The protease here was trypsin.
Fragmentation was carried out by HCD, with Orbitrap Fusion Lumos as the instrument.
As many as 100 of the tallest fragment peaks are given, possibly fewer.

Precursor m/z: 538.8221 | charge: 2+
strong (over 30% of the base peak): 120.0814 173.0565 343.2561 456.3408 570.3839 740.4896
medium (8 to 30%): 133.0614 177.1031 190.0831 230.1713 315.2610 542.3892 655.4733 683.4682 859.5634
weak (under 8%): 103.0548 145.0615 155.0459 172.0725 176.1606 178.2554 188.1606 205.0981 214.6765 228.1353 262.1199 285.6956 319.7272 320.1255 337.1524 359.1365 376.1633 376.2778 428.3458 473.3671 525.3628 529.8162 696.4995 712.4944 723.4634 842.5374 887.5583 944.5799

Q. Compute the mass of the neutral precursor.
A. 1075.630 Da. Working: subtract the proton mass 1.00728 from the m/z, then multiply by 2.

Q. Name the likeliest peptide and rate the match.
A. (tmt)-LINIGFGN (very high)

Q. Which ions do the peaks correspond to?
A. imm F = 120.0814, y1 = 133.0614, y2-H2O = 172.0725, y2-NH3 = 173.0565, GF-CO internal = 177.1031, y2 = 190.0831, GF internal = 205.0981, IN internal = 228.1353, whole tag = 230.1713, GFG internal = 262.1199, a1 = 315.2610, y3-NH3 = 320.1255, y3 = 337.1524, b1 = 343.2561, y4-H2O = 376.1633, a2 = 428.3458, b2 = 456.3408, prec-H2O++ = 529.8162, a3 = 542.3892, b3 = 570.3839, a4 = 655.4733, b4 = 683.4682, a5 = 712.4944, b5-NH3 = 723.4634, b5 = 740.4896, a6 = 859.5634, b6 = 887.5583, b7 = 944.5799

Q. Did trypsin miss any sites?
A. Missed sites: 0.

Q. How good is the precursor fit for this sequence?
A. Theoretical m/z = 538.8187, thus error = +6.3 ppm.

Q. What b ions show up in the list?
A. b1, b2, b3, b4, b5, b6 and b7.